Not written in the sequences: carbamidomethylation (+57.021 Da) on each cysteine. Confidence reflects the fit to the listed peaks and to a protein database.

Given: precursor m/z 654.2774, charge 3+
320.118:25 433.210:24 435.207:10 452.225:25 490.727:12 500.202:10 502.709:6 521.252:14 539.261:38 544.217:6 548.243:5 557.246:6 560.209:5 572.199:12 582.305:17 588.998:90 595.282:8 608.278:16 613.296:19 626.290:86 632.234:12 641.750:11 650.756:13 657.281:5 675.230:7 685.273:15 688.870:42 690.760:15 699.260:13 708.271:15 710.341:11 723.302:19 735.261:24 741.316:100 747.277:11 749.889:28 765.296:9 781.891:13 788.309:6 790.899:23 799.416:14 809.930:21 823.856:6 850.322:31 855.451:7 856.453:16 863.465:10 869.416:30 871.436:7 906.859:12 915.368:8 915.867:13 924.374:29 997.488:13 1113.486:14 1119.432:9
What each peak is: 452.225 [y3], 539.261 [y4], 626.290 [y5], 741.316 [y6], 869.416 [y7], 435.207 [y7^2], 1113.486 [y9], 557.246 [y9^2], 708.271 [y11^2], 924.374 [y15^2], 433.210 [b4], 685.273 [b6], 521.252 [y4-H2O], 608.278 [y5-H2O], 723.302 [y6-H2O], 490.727 [y8-H2O^2], 548.243 [y9-H2O^2], 699.260 [y11-H2O^2], 915.368 [y15-H2O^2], 915.867 [y15-NH3^2], 657.281 [a6]
Likeliest peptide: IGFDLDYDEKDSSYNR with an aluminium ion in place of three protons (+23.958 Da) (unlocalised)
ID confidence: very likely
Precursor neutral mass: 1959.810 Da

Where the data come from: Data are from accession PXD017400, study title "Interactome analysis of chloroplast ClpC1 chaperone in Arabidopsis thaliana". The sample was sourced from Arabidopsis thaliana. Sample conditions: material: rosette leaf, StrepTactin affinity eluate. For digestion, trypsin was used. Measured on Q Exactive.